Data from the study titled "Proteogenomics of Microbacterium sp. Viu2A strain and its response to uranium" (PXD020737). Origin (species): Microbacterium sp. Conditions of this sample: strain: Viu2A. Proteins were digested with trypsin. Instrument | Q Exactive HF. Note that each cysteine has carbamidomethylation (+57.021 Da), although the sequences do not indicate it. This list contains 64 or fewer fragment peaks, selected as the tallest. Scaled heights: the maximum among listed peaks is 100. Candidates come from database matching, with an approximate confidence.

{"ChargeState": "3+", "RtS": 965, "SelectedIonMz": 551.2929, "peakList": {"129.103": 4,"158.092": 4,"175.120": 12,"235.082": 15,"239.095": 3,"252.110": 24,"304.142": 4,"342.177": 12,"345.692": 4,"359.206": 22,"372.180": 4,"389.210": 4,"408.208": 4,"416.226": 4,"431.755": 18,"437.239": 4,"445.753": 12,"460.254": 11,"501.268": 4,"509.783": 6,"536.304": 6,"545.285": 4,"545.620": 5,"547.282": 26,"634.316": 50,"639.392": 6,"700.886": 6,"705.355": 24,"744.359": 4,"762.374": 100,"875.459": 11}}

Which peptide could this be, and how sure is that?
NHRKPGSIGASSTPSR - 0.99

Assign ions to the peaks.
175.120: y1+, 359.206: y3+, 460.254: y4+, 547.282: y5+, 634.316: y6+, 705.355: y7+, 762.374: y8+, 875.459: y9+, 700.886: y14++, 252.110: b2+, 408.208: b3+, 536.304: b4+, 345.692: b6++, 389.210: b7++, 445.753: b8++, 509.783: b10++, 158.092: y1-NH3+, 342.177: y3-NH3+, 744.359: y8-H2O+, 235.082: b2-NH3+, 437.239: b8-NH3++, 501.268: b10-NH3++, 545.285: precursor-H2O+++, 545.620: precursor-NH3+++

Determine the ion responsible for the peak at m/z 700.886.
At m/z 700.886: y14++, corresponding to the last 14 residues (RKPGSIGASSTPSR), charge 2+.

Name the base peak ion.
The signal at m/z 762.374 corresponds to y8+, namely the last 8 residues (GASSTPSR), charge 1+.